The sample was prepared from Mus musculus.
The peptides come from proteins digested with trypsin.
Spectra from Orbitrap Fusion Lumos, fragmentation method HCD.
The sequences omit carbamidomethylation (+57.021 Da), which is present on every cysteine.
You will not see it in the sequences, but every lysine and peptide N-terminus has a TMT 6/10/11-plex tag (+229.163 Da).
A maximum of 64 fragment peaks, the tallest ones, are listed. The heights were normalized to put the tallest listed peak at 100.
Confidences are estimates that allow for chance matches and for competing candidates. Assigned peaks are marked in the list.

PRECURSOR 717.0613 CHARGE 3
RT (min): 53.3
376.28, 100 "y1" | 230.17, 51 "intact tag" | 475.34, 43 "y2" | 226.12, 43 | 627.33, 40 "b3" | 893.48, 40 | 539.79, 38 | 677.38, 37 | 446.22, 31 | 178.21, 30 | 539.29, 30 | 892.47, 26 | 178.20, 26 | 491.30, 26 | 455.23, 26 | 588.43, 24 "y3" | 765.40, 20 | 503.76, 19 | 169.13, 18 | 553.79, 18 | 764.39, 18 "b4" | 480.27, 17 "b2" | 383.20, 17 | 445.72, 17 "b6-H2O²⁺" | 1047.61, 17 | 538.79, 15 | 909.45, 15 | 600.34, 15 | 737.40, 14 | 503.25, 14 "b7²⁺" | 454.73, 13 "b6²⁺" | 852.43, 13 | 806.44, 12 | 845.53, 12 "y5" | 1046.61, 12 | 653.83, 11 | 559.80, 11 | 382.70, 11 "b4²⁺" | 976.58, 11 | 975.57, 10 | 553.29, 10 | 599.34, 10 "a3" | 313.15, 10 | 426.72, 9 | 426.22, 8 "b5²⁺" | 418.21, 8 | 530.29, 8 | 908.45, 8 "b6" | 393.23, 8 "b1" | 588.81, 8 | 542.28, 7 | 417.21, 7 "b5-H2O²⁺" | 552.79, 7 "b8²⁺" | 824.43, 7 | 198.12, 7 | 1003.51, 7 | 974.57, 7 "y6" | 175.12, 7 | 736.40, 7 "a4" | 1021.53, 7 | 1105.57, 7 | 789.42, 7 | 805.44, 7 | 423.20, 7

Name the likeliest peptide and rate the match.
1) YSFHSGPVAEQEIVK, 99%

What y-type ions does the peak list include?
y1, y2, y3, y5 and y6.

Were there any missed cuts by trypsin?
Missed sites: 0.